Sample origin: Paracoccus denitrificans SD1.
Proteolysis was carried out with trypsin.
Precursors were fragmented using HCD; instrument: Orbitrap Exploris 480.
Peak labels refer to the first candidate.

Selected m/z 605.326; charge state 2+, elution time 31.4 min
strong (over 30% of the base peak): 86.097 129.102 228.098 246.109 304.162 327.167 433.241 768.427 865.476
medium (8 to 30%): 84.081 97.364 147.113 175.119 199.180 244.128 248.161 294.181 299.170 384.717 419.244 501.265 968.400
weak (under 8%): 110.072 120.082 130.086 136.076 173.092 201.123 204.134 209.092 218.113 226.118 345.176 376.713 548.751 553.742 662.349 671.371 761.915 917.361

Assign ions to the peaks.
| m/z | ion |
|---|---|
| 147.113 | y1 |
| 204.134 | y2 |
| 501.265 | y5 |
| 671.371 | y7 |
| 768.427 | y8 |
| 384.717 | y8++ |
| 865.476 | y9 |
| 433.241 | y9++ |
| 246.109 | b3 |
| 345.176 | b4 |
| 129.102 | y1-H2O |
| 130.086 | y1-NH3 |
| 228.098 | b3-H2O |
| 327.167 | b4-H2O |
| 218.113 | a3 |
| 201.123 | internal-TV |
| 294.181 | internal-VPP |
| 84.081 | Imm-K-NH3 |
| 86.097 | Imm-L/I |

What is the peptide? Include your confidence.
1. SGTVPPGLPAEGK (near certain, 99%)